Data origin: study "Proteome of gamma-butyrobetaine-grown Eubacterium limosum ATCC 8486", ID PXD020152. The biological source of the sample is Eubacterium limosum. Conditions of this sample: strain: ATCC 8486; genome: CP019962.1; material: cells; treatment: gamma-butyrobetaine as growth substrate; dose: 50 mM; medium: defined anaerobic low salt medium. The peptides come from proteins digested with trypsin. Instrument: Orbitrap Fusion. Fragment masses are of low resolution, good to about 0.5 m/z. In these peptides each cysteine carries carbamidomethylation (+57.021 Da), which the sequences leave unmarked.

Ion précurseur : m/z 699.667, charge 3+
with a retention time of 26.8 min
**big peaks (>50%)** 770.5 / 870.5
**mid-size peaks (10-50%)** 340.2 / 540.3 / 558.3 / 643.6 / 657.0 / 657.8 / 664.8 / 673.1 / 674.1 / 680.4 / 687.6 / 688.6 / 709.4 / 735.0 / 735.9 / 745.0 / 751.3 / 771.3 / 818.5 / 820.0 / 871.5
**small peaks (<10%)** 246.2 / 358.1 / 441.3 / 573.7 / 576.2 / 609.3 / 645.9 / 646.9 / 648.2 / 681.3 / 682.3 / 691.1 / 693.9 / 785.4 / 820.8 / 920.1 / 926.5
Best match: GSGGVTVARPEGFMAAM[Oxidation]TDAR
Estimated confidence: 0.99
Also possible: none close
Molecular formula: C86H141N27O30S2; Theoretical neutral mass: 2095.9779 Da; Backbone bonds with an ion: 11 of 20; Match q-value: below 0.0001
Identified fragments:
| m/z | ion |
|---|---|
| 246.2 | y2 |
| 609.3 | y5 |
| 680.4 | y6 |
| 751.3 | y7 |
| 657.0 | y12 2+ |
| 735.0 | y13 2+ |
| 770.5 | y14 2+ |
| 820.0 | y15 2+ |
| 870.5 | y16 2+ |
| 920.1 | y17 2+ |
| 358.1 | b5 |
| 558.3 | b7 |
| 785.4 | b9 |
| 674.1 | b14 2+ |
| 709.4 | b15 2+ |
| 745.0 | b16 2+ |
| 818.5 | b17 2+ |
| 926.5 | b19 2+ |
| 340.2 | b5-H2O |
| 540.3 | b7-H2O |
| 664.8 | b14-H2O 2+ |
| 693.9 | parent-H2O 3+ |
| 681.3 | y6 iso1 |